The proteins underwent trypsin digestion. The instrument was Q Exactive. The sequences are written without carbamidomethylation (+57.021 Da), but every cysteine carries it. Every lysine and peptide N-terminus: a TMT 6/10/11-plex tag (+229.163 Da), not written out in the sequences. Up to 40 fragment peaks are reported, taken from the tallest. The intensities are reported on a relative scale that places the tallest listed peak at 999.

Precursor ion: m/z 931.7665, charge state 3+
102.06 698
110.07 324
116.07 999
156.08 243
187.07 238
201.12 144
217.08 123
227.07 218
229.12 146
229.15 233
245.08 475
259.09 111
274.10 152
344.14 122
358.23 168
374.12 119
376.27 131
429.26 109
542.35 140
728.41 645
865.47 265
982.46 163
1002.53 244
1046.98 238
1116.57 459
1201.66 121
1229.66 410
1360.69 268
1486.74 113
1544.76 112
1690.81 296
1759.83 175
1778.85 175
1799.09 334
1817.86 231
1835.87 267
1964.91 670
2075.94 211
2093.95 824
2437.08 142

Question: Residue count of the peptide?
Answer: It has 24 residues.

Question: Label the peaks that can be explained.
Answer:
y1: 116.07
y2: 229.15
b1: 358.23
b2: 429.26
b3: 542.35
b5: 728.41
b6: 865.47
b7: 1002.53
b8: 1116.57
b9: 1229.66
b10: 1360.69
b14: 1690.81
b17^2: 982.46
b18^2: 1046.98
b12-H2O: 1486.74
b15-H2O: 1759.83
a9: 1201.66
int AD: 187.07
int EV-CO: 201.12
int ES: 217.08
int ED-H2O: 227.07
int EV: 229.12
int ED: 245.08
int EE: 259.09
int SGE: 274.10
int VED: 344.14
int EDE: 374.12
imm. E: 102.06
imm. H: 110.07

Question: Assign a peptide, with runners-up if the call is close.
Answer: QALADHHNLMGSGESGEEVEDELP 99%

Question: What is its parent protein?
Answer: Anoctamin (NEMVEDRAFT_v1g79192, A7REV0), residues 767 to 790.